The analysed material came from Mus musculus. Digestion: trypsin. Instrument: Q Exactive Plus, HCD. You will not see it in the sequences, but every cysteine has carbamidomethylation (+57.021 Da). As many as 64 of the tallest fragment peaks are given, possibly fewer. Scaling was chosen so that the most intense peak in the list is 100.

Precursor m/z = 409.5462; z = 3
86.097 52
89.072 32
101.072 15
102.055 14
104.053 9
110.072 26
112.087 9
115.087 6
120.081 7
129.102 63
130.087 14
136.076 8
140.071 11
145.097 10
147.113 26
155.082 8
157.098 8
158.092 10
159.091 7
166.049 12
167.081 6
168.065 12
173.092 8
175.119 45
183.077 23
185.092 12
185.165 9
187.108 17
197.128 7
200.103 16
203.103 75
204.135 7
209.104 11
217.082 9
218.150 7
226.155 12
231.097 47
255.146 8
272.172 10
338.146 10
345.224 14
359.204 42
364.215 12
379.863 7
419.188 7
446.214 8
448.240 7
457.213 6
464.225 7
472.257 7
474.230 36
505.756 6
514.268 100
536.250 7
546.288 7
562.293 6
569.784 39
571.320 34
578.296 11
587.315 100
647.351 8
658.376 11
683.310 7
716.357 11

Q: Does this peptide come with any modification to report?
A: None to report.

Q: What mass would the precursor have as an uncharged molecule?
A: 1225.617 Da, i.e. (m/z − 1.00728) × 3.

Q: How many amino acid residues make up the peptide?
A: Residue count: 11.

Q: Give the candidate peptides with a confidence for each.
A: AQGNERPELGR (almost certain, 99%)

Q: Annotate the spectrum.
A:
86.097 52 immonium L/I
89.072 32 unknown
101.072 15 immonium Q
102.055 14 immonium E
104.053 9 unknown
110.072 26 unknown
112.087 9 immonium R-NH3
115.087 6 unknown
120.081 7 unknown
129.102 63 unknown
130.087 14 unknown
136.076 8 unknown
140.071 11 unknown
145.097 10 unknown
147.113 26 unknown
155.082 8 unknown
157.098 8 unknown
158.092 10 y1-NH3
159.091 7 unknown
166.049 12 unknown
167.081 6 unknown
168.065 12 unknown
173.092 8 unknown
175.119 45 y1
183.077 23 b2-NH3
185.092 12 unknown
185.165 9 unknown
187.108 17 unknown
197.128 7 unknown
200.103 16 b2
203.103 75 unknown
204.135 7 unknown
209.104 11 unknown
217.082 9 unknown
218.150 7 unknown
226.155 12 unknown
231.097 47 unknown
255.146 8 unknown
272.172 10 unknown
338.146 10 unknown
345.224 14 y3
359.204 42 unknown
364.215 12 y6^2
379.863 7 unknown
419.188 7 unknown
446.214 8 unknown
448.240 7 unknown
457.213 6 internal-GNER
464.225 7 unknown
472.257 7 unknown
474.230 36 unknown
505.756 6 y9-NH3^2
514.268 100 y9^2
536.250 7 unknown
546.288 7 unknown
562.293 6 unknown
569.784 39 y10-NH3^2
571.320 34 y5
578.296 11 y10^2
587.315 100 unknown
647.351 8 unknown
658.376 11 unknown
683.310 7 unknown
716.357 11 unknown

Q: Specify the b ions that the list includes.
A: b2.

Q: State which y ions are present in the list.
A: y1, y3, y5, y6, y9 and y10.

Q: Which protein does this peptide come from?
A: Ankyrin repeat domain-containing protein 63 (Ankrd63, A2ARS0), residues 255 to 265.